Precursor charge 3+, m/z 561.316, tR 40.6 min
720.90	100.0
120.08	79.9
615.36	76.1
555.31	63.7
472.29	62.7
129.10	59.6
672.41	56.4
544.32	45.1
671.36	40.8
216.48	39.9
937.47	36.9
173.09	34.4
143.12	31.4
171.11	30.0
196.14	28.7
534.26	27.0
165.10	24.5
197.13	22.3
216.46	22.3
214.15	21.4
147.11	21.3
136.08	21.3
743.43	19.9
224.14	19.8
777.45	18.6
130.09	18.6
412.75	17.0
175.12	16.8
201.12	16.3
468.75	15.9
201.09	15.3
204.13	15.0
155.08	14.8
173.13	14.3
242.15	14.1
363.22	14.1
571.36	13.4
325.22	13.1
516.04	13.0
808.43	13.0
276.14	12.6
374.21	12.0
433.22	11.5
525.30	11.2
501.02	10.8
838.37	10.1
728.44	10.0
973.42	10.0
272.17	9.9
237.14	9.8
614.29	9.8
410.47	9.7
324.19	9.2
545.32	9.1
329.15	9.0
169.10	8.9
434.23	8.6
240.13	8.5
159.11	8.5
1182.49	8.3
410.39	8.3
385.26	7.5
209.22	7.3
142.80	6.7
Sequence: QLVAREQEIAAVQAR (0.99)
Modifications: none; Theoretical neutral mass: 1680.9271 Da; Bond coverage: 9 of 14; From protein: Ribosome-binding protein 1 (Rrbp1, Q99PL5); Location: 950-964; Precursor neutral mass: 1680.926 Da
Peak labels: {"175.12": "y1", "374.21": "y3", "237.14": "y4++", "544.32": "y5", "615.36": "y6", "728.44": "y7", "671.36": "y12++", "720.90": "y13++", "777.45": "y14++", "242.15": "b2", "224.14": "b2-H2O", "324.19": "b3-NH3", "808.43": "b7-NH3", "937.47": "b8-NH3", "468.75": "b8-H2O++", "525.30": "b9-H2O++", "214.15": "a2", "555.31": "prec-H2O+++"}

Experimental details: The sample derives from Mus musculus. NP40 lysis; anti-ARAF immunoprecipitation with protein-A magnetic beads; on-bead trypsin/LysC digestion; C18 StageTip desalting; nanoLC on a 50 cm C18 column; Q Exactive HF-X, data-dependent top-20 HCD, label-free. The sample: strain: NRAS-mutated mouse melanoma cells; material: cultured melanoma cells; medium: HAM F-12 with 10% fetal bovine serum; extract: anti-ARAF immunoprecipitation, on-bead tryptic digest. The peptides result from digestion with trypsin. Measured on Q Exactive HF-X (HCD).